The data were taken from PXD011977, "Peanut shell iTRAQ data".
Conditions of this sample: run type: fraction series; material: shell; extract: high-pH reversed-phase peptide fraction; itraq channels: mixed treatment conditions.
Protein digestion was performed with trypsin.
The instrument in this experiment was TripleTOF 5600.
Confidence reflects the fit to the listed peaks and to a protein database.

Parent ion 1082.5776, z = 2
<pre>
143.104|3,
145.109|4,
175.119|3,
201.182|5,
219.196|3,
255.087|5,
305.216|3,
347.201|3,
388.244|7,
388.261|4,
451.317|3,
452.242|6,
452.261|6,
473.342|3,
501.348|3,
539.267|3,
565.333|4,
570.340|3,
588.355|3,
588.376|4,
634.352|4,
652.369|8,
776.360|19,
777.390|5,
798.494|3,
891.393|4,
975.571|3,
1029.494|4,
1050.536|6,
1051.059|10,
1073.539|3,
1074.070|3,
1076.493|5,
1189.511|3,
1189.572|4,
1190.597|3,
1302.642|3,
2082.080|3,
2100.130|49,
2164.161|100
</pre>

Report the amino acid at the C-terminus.
Residue: arginine (R).

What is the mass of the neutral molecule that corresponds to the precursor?
The value is 2163.141 Da, the product of (m/z − 1.00728) and 2.

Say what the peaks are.
175.119 is y1 +R, 347.201 is y3 +TA, 776.360 is y6 +HYE, 891.393 is y7 +D, 1076.493 is y9 +GQ, 1189.572 is y10 +L, 1302.642 is y11 +I, 452.242 is b1 +(itraq8)-M(ox), 565.333 is b2 +L, 652.369 is b3 +S, 975.571 is b6 +PLI, 634.352 is b3-18, 1074.070 is prec-17^2

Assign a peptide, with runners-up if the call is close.
(itraq8)-M(ox)LSPLILGQDHYETAR - confident, 99%

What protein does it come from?
ATP synthase subunit beta (Ahy_B09g099922, A0A444XW75), residues 448 to 463; the same sequence is also encoded elsewhere (other genes: 1).

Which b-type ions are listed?
b1, b2, b3 and b6.